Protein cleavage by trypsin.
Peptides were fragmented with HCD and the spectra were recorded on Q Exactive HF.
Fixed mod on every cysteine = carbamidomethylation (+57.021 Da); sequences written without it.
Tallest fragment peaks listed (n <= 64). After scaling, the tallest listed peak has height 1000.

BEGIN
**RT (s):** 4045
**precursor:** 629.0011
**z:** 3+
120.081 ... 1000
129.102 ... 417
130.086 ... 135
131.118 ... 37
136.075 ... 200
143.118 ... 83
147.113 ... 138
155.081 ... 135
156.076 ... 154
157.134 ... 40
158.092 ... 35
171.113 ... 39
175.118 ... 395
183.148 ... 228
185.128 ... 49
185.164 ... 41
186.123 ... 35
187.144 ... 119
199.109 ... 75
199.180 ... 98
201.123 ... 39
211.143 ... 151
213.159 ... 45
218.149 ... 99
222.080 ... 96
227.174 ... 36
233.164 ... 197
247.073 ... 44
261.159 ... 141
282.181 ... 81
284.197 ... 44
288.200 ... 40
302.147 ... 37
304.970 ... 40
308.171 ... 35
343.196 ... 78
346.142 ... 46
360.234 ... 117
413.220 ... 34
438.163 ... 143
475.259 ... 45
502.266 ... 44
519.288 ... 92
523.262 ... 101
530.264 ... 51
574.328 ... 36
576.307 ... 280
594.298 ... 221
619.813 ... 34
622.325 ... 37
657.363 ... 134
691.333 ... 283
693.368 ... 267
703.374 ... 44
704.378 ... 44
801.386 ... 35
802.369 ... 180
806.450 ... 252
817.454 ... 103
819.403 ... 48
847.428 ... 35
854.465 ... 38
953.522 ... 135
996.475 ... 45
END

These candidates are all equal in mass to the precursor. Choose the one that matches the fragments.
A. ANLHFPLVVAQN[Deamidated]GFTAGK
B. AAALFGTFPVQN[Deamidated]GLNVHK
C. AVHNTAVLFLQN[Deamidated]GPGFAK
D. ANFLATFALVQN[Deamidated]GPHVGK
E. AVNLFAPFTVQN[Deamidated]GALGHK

AVHNTAVLFLQN[Deamidated]GPGFAK (C). Totals of matched b and y ions: 1 for A, 1 for B, 12 for C, 1 for D and 3 for E.

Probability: 99%
Annotated peaks:
  120.081 imm F
  129.102 y1-H2O+
  130.086 y1-NH3+
  143.118 a2+
  147.113 y1+
  155.081 internal GP
  171.113 b2+
  185.164 internal VL-CO
  201.123 y2-NH3+
  213.159 internal VL
  218.149 y2+
  233.164 internal LF-CO
  261.159 internal LF
  284.197 internal AVL
  302.147 internal PGF
  308.171 b3+
  502.266 y5-NH3+
  519.288 y5+
  523.262 b5+
  594.298 b6+
  691.333 y7+
  693.368 b7+
  802.369 y8-NH3+
  806.450 b8+
  819.403 y8+
  953.522 b9+